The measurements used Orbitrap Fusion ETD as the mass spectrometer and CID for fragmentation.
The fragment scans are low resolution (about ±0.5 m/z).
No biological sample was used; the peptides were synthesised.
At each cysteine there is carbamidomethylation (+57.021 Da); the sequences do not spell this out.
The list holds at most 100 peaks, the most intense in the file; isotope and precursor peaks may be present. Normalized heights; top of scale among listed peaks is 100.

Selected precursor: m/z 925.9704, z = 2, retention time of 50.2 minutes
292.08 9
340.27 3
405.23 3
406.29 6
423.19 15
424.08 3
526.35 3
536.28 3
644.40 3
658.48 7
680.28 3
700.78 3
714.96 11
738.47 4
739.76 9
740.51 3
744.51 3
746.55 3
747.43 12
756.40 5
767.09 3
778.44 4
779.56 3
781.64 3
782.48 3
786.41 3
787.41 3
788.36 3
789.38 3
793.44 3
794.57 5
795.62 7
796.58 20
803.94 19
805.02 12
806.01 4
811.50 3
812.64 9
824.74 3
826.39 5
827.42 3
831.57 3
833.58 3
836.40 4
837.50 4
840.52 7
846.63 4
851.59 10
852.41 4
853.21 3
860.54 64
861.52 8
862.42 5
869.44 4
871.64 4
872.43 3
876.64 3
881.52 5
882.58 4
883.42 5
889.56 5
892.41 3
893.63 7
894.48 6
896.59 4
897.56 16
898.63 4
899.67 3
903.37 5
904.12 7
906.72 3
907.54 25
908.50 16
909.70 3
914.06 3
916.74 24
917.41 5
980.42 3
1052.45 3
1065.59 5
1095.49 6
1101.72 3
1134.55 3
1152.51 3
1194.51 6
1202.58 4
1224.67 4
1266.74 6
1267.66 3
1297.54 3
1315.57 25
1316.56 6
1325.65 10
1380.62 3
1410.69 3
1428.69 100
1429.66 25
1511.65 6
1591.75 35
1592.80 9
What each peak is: 423.19: y3; 536.28: y4; 786.41: y6; 980.42: y8; 1095.49: y9; 1325.65: y11; 1511.65: y12; 869.44: y14++; 340.27: b3; 526.35: b4; 756.40: b6; 1065.59: b9; 1152.51: b10; 1315.57: b11; 1428.69: b12; 714.96: b12++; 1591.75: b13; 796.58: b13++; 405.23: y3-H2O; 747.43: y12-H2O++; 803.94: y13-H2O++; 738.47: b6-H2O; 1134.55: b10-H2O; 1297.54: b11-H2O; 1410.69: b12-H2O; 851.59: b14-H2O++; 860.54: b14++ or y14-H2O++; 916.74: p-H2O++; 424.08: y3 isotope; 1316.56: b11 isotope; 1429.66: b12 isotope; 1592.80: b13 isotope
Hits:
1) ILIWTEDGHSYIYQL [99%]
Mods: none
Calculated monoisotopic mass: 1849.9251 Da
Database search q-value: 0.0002
Precursor neutral mass: 1849.926 Da
Cleavage: one end was not made by the enzyme